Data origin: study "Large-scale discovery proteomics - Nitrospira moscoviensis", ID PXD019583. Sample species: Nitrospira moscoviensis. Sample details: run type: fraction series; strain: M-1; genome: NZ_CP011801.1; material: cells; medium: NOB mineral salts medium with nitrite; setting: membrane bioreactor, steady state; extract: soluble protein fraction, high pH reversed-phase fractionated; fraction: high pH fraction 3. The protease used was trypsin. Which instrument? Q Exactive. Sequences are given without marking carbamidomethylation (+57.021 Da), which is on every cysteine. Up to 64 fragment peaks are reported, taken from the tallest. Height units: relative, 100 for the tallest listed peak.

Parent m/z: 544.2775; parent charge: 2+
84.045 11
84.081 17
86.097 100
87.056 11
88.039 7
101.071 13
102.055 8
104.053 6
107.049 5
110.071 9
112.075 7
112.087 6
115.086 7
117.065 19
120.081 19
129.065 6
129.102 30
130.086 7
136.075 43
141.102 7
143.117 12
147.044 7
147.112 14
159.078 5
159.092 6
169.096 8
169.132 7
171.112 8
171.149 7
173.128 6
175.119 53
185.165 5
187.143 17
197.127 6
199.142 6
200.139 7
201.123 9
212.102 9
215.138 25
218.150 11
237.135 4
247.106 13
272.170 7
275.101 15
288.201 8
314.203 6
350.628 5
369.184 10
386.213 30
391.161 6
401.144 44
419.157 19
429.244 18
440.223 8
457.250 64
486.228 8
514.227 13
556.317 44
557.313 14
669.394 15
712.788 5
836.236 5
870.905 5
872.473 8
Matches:
  (-17.03)-QYGSLVAPNR	99%
PTMs: cyclisation to pyroglutamate on the N-terminus | Share of listed intensity explained: 61% | Source protein: Alanine--tRNA ligase (alaS, A0A0K2GD80) | Stretches of unproven order: Q1-Y2, G3-S4, P8-N9
Labelled peaks: 86.10 is imm L/I | 457.25 is y4 | 175.12 is y1 | 401.14 is b4-H2O | 556.32 is y5 | 136.08 is imm Y | 386.21 is y3 | 419.16 is b4 | 669.39 is y6 | 275.10 is b2 | 101.07 is imm Q | 247.11 is a2 | 514.23 is b5-H2O | 143.12 is int. VA-CO | 87.06 is imm N | 84.05 is a1 | 369.18 is y3-NH3 | 201.12 is int. SL | 212.10 is int. PN | 440.22 is y4-NH3 | 169.10 is int. AP | 171.11 is int. VA | 141.10 is int. AP-CO | 391.16 is a4 | 173.13 is int. SL-CO | 112.09 is imm R-NH3